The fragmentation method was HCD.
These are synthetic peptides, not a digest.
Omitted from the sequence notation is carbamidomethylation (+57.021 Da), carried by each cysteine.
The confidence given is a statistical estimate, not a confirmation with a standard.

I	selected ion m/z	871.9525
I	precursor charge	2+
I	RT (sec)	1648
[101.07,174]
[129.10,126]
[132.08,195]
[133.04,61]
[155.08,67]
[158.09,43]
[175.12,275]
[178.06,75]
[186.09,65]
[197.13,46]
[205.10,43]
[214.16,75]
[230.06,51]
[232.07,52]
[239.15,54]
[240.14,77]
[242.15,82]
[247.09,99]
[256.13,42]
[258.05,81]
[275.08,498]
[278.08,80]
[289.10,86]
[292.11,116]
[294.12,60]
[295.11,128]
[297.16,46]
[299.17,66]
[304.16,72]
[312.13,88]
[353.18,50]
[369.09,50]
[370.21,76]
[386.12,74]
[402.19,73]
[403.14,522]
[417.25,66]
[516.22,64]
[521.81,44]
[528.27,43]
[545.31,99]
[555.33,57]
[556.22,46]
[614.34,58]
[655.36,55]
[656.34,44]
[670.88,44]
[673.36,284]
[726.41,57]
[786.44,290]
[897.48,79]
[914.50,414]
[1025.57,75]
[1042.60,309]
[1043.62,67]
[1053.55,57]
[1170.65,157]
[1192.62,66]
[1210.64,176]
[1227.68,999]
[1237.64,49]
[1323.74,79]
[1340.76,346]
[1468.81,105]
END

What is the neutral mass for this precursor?
Neutral mass = 2 × (m/z − 1.00728) = 1741.890 Da.

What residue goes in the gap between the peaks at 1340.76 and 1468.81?
Observed 128.05, residue mass 128.06, matched to glutamine (Q).

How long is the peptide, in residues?
Its length is 14 residues.

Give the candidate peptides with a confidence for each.
NCQIGQKQLQQIER 99%

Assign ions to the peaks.
immonium Q 101.07 | immonium C(cam) 133.04 | y1-NH3 158.09 | y1 175.12 | internal GQ 186.09 | internal QI-CO 214.16 | internal QI 242.15 | a2 247.09 | b2-NH3 258.05 | b2 275.08 | internal CQ 289.10 | internal QIG 299.17 | y2 304.16 | internal QLQ 370.21 | b3-NH3 386.12 | b3 403.14 | y3 417.25 | b4 516.22 | y8++ 521.81 | y4-NH3 528.27 | y4 545.31 | b5-NH3 556.22 | y10++ 614.34 | y11++ 670.88 | y5 673.36 | y6 786.44 | y7-NH3 897.48 | y7 914.50 | y8-NH3 1025.57 | y8 1042.60 | y9 1170.65 | y10-NH3 1210.64 | y10 1227.68 | y11-NH3 1323.74 | y11 1340.76 | y12 1468.81

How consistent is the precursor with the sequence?
The calculated m/z comes out at 871.9520, for an error of +0.6 ppm.